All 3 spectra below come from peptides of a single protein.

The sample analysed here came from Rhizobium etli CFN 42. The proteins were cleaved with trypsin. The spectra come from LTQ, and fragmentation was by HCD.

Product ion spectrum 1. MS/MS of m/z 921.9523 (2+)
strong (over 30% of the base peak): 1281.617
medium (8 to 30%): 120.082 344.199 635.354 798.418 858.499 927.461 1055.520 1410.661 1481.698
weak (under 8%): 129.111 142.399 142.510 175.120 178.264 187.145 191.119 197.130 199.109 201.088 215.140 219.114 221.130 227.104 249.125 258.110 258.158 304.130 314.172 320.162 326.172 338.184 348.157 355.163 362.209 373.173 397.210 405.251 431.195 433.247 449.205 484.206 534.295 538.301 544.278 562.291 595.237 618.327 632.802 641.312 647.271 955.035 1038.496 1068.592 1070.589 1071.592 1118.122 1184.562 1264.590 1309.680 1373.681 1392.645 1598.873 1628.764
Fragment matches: {"y1": 175.120, "y2": 338.184, "y4": 538.301, "y5": 635.354, "y6": 798.418, "y7": 927.461, "y8": 1055.520, "y9": 1184.562, "y10": 1281.617, "y10^2+": 641.312, "y11": 1410.661, "y12": 1481.698, "y13": 1628.764, "b2": 215.140, "b3": 362.209, "b4": 433.247, "b5": 562.291, "b12": 1392.645, "y5-17": 618.327, "y8-17": 1038.496, "y10-17": 1264.590, "y10-17^2+": 632.802, "b2-18": 197.130, "b3-18": 344.199, "b5-18": 544.278, "a2": 187.145, "a4": 405.251, "a5": 534.295, "FA-28 internal": 191.119, "EP-28 internal": 199.109, "AE internal": 201.088, "FA internal": 219.114, "TF-28 internal": 221.130, "EP internal": 227.104, "TF internal": 249.125, "EQ internal": 258.110, "TFA internal": 320.162, "FAE internal": 348.157, "PEQ internal": 355.163, "TFAE internal": 449.205, "EPEQ internal": 484.206, "PEQEY internal": 647.271, "immonium F": 120.082}
Sequence: LTFAEPEQEYPSLYR
Probability correct: 0.99

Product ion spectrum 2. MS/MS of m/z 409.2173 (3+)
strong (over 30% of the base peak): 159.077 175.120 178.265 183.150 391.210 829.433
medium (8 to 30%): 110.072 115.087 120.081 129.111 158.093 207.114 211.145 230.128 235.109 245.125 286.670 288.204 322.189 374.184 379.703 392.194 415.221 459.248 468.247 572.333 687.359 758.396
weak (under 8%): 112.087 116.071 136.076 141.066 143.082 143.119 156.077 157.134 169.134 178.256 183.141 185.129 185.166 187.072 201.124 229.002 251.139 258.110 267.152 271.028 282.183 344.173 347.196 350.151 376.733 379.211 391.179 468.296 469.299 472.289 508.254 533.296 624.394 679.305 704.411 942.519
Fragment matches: {"y1": 175.120, "y2": 322.189, "y3": 459.248, "y3^2+": 230.128, "y4": 572.333, "y4^2+": 286.670, "y5": 687.359, "y6": 758.396, "y6^2+": 379.703, "y7": 829.433, "y7^2+": 415.221, "y8": 942.519, "y9^3+": 347.196, "b2": 187.072, "b5": 468.247, "y1-17": 158.093, "a2": 159.077, "AA-28 internal": 115.087, "AA internal": 143.082, "IA-28 internal": 157.134, "PI-28 internal": 183.150, "IA internal": 185.129, "PI internal": 211.145, "AAD internal": 258.110, "API internal": 282.183, "immonium H": 110.072, "immonium R-17": 112.087, "immonium F": 120.081}
Sequence: DAPIAADIHFR
Probability correct: 0.99

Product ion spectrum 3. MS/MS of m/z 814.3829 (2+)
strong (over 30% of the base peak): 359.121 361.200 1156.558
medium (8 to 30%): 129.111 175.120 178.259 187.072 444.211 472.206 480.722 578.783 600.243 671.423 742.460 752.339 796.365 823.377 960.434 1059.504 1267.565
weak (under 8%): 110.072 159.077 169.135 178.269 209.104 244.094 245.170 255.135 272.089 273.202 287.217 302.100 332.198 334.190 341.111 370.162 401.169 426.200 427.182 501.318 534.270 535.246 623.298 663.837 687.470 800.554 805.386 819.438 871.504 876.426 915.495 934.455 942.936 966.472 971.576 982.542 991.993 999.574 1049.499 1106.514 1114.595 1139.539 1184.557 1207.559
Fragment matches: {"y1": 175.120, "y2": 361.200, "y4": 623.298, "y5": 752.339, "y6": 823.377, "y7": 960.434, "y7^2+": 480.722, "y8": 1059.504, "y9": 1156.558, "y9^2+": 578.783, "y11^2+": 663.837, "b2": 187.072, "b3": 302.100, "b4": 359.121, "b5": 472.206, "b8": 805.386, "b9": 876.426, "b12": 1267.565, "y9-17": 1139.539, "b4-18": 341.111, "a2": 159.077, "a5": 444.211, "HA internal": 209.104, "ADG internal": 244.094, "PVH internal": 334.190, "PVHAE internal": 534.270, "immonium H": 110.072}
Sequence: DADGLPVHAEFDWR
Probability correct: 0.99

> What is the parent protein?
D-galactose-1-dehydrogenase protein (gal, Q2KA75).

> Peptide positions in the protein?
DAPIAADIHFR (199-209), DADGLPVHAEFDWR (210-223), LTFAEPEQEYPSLYR (256-270).

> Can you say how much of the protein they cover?
40 of 308 residues; coverage 13%.